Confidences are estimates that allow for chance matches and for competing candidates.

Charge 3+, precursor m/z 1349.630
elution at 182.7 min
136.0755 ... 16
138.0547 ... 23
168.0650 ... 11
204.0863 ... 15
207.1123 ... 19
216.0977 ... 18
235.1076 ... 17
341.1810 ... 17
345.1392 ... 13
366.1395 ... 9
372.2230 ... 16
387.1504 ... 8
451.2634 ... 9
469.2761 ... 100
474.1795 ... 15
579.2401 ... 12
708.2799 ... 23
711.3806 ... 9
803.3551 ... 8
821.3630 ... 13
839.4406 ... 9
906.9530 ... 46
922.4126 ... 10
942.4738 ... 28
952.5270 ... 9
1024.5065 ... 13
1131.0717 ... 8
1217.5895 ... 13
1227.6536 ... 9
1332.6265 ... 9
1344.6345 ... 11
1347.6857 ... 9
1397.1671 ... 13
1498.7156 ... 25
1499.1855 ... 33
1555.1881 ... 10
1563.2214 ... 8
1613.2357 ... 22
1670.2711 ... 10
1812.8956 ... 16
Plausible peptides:
- AYSQEEITQGFEETGDTLYAPYSTHFQLQNQPPQK as its M+1 isotope: strong, 85%
- something unlisted: very weak, 15%
Modifications: none; Calculated monoisotopic mass: 4044.8654 Da; Protein: Retinoic acid-induced protein 3 (GPRC5A, Q8NFJ5); Location: 299-333; Organism: Homo sapiens; Observed mass: 4045.868 Da (M+1 peak); Residues whose order the peaks leave open: A1-Y2, S3-E5, G10-D16, T17-Y19, P21-H25, F26-Q27, N30-Q31, P33-K35
Explained peaks: imm(Y) = 136.0755, a(2) = 207.1123, internal SQ = 216.0977, b(2) = 235.1076, internal SQE = 345.1392, y(3) = 372.2230, internal QEE = 387.1504, y(4)-H2O = 451.2634, y(4) = 469.2761, internal SQEE = 474.1795, b(5) = 579.2401, b(6) = 708.2799, y(6) = 711.3806, b(7)-H2O = 803.3551, b(7) = 821.3630, y(7) = 839.4406, y(15)²⁺ = 906.9530, b(8) = 922.4126, y(16)²⁺ = 942.4738, y(8) = 952.5270, y(19)²⁺ = 1131.0717, y(10) = 1227.6536, y(11)-NH3 = 1347.6857, y(26)²⁺ = 1498.7156, y(28)²⁺ = 1613.2357, y(15) = 1812.8956

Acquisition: This one is from Homo sapiens. Proteomic profiling of the brain-metastatic breast cancer cell line 231-BR, looking for biomarkers and therapeutic targets of brain metastasis. The runs appear to be fractions or samples (S1-S4) with replicate injections. Peptides were generated by digestion with trypsin. Peptide fragmentation: HCD.